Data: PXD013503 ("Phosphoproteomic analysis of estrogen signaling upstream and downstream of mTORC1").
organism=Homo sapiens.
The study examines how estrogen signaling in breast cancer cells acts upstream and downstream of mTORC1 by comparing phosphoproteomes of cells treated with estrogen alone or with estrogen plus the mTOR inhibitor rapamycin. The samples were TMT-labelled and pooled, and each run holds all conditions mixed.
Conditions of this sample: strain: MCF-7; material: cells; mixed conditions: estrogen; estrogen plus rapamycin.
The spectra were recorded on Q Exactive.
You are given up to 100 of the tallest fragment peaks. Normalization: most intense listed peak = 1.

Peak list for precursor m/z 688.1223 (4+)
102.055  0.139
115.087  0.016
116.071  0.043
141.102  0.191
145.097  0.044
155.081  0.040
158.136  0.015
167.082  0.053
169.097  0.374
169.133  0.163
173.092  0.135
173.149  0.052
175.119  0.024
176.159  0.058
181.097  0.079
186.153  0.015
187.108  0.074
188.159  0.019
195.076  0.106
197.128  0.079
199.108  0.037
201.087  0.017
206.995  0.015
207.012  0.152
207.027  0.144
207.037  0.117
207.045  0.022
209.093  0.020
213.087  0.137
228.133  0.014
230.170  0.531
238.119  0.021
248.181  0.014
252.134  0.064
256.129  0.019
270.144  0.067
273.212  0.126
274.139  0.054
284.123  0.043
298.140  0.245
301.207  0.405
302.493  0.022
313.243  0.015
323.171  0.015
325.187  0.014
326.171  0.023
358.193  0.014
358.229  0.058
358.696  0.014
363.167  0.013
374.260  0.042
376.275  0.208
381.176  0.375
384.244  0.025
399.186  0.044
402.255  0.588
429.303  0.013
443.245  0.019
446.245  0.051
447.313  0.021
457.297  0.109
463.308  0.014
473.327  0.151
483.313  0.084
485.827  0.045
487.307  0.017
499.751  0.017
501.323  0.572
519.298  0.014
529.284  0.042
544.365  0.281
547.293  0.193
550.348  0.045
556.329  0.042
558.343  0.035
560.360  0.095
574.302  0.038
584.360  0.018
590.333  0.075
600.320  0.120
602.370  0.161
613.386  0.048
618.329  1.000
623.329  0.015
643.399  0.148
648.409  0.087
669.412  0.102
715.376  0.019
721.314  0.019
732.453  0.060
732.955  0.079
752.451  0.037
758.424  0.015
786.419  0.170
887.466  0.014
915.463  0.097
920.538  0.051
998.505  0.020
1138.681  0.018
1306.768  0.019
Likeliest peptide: (tmt)-SETAPAETATPAPVEK(tmt)S(ph)PAK(tmt), confident
Modifications: a TMT 6/10/11-plex tag on the N-terminus, a TMT 6/10/11-plex tag on K16, phosphorylation on S17 and a TMT 6/10/11-plex tag on K20
Precursor mass error: +1.7 ppm
Backbone bonds with an ion: 9 of 19
From protein: Histone H1.5 (H1-5, P16401)
Protein positions: 2-21
Precursor neutral mass: 2748.460 Da
Order not fixed by the main ion series: S1-E2, T8-S17
Interpreted peaks:
376.28 y1 +K(tmt)
447.31 y2 +A
544.37 y3 +P
446.25 b2 +(tmt)-SE
547.29 b3 +T
618.33 b4 +A
715.38 b5 +P
786.42 b6 +A
915.46 b7 +E
429.30 y2-H2O
613.39 y4-H3PO4
485.83 y5-H3PO4++
550.35 y6-H3PO4++
590.33 y6-H2O++
648.41 y8-H3PO4++
732.45 y10-H3PO4++
529.28 b3-H2O
600.32 b4-H2O
998.51 b8-H2O
519.30 a3
758.42 a6
887.47 a7
252.13 int. TAP-H2O
256.13 int. TAT-H2O
270.14 int. TAP
274.14 int. TAT
298.14 int. PAE
326.17 int. PVE
399.19 int. ETAP
102.06 imm E
230.17 tag ion
732.96 y10-H3PO4++ 13C